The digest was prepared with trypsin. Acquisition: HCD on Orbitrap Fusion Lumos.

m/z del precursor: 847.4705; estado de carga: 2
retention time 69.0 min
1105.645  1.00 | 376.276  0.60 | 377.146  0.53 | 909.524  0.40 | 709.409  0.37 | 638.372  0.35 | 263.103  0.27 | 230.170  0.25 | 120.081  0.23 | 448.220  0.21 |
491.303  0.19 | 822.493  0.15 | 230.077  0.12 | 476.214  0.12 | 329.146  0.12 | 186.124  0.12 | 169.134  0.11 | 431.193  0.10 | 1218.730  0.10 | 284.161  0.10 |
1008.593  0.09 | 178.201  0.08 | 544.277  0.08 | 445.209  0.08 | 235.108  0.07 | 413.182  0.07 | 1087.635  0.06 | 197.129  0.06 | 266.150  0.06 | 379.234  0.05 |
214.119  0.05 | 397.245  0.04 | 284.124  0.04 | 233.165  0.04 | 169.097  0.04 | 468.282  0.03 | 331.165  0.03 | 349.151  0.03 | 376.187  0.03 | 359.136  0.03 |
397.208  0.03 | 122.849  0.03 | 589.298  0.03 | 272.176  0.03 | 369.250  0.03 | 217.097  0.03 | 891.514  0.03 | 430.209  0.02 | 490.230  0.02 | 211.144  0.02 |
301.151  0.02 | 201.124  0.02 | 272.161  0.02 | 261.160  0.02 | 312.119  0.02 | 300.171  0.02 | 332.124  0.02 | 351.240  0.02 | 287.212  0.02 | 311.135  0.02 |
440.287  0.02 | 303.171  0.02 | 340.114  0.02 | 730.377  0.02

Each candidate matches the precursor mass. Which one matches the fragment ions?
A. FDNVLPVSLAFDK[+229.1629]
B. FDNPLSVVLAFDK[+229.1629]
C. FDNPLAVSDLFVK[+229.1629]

Answer: A, FDNVLPVSLAFDK[+229.1629]. Matches among the b and y ions: 13 for A, 7 for B and 3 for C.

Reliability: 99%
Ion assignments: imm(F) (120.081) | int. PV-CO (169.134) | int. NV-CO (186.124) | int. PV (197.129) | int. SL (201.124) | int. LP (211.144) | int. NV (214.119) | int. DN (230.077) | intact tag (230.170) | a2 (235.108) | b2 (263.103) | int. PVS-H2O (266.150) | int. SLA (272.161) | int. PVS (284.161) | int. DNV (329.146) | a3 (349.151) | b3-H2O (359.136) | y1 (376.276) | b3 (377.146) | int. LPVS (397.245) | a4 (448.220) | int. PVSLA (468.282) | b4 (476.214) | y2 (491.303) | b5 (589.298) | y3 (638.372) | y4 (709.409) | y5 (822.493) | y6-H2O (891.514) | y6 (909.524) | y7 (1008.593) | y8-H2O (1087.635) | y8 (1105.645) | y9 (1218.730)